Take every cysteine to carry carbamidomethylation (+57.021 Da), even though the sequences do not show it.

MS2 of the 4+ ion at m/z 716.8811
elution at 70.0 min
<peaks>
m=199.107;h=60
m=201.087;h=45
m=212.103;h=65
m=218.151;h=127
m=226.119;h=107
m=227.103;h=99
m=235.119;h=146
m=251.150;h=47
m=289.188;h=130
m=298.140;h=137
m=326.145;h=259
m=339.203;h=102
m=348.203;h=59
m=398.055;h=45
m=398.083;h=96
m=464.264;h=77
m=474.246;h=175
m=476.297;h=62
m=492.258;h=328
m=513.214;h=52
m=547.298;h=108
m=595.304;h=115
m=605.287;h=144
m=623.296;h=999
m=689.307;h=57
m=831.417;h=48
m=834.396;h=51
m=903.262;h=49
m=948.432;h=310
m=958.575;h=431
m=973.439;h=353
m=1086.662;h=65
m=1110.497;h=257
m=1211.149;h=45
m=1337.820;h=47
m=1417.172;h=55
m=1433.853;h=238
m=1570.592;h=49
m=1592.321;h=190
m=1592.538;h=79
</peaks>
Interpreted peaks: 218.151 (y2); 289.188 (y3); 958.575 (y9); 1086.662 (y10); 1433.853 (y13); 492.258 (b5); 623.296 (b6); 834.396 (b9); 948.432 (b10); 474.246 (b5-H2O); 605.287 (b6-H2O); 464.264 (a5); 595.304 (a6); 199.107 (int PE-CO); 201.087 (int EA); 212.103 (int NP); 227.103 (int PE); 235.119 (int PH); 251.150 (int HI); 298.140 (int PEA); 326.145 (int PGGN); 348.203 (int PHI); 476.297 (int PHIK)
Candidates, best first:
1. HGPSLMPGGNPEAWPHIKPIFQAIAAK - 0.90
Modifications: none | Chemical formula: C133H202N36O33S | Error: -0.1 ppm | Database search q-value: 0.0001

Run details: Origin (species): Schistosoma mansoni. The sample: material: esophageal fragment; time: adult, 45 days after mouse infection. Proteolysis was carried out with trypsin.